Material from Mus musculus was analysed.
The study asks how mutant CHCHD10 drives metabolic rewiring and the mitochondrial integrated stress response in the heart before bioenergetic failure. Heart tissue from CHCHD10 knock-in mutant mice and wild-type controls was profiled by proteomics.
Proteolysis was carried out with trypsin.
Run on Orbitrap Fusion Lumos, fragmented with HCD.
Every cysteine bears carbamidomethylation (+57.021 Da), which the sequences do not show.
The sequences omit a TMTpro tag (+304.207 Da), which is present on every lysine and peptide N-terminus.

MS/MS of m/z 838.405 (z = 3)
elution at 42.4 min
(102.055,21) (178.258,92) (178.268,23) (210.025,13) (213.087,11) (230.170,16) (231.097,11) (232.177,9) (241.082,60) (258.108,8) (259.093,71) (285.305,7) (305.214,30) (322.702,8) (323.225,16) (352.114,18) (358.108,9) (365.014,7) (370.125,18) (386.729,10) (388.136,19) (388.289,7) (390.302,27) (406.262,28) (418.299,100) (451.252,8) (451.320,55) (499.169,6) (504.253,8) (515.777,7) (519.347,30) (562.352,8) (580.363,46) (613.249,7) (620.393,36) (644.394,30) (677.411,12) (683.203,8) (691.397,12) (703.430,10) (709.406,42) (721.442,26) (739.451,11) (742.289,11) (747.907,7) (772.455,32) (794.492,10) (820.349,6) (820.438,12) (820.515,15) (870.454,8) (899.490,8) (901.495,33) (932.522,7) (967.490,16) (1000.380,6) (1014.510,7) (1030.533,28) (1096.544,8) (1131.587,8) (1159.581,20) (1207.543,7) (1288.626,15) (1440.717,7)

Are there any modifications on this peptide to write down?
No modifications to list.

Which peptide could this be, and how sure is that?
LPEQEEEEEEEEEEK [very strong, 99%]

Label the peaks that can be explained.
- 102.055: immonium E
- 305.214: intact tag
- 370.125: internal EEE-H2O
- 388.136: internal EEE
- 390.302: a1
- 418.299: b1
- 451.320: y1
- 562.352: y2-H2O
- 580.363: y2
- 613.249: internal PEQEE
- 644.394: b3
- 691.397: y3-H2O
- 709.406: y3
- 742.289: internal PEQEEE
- 772.455: b4
- 820.438: y4-H2O
- 901.495: b5
- 967.490: y5
- 1030.533: b6
- 1131.587: a7
- 1159.581: b7
- 1288.626: b8

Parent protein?
Protein phosphatase 1F (Ppm1f, Q8CGA0), residues 97 to 111.

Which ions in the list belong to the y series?
y1, y2, y3 and y5.

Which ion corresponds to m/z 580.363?
mz=580.363; ion=y2; description=the last 2 residues (EK), charge 1+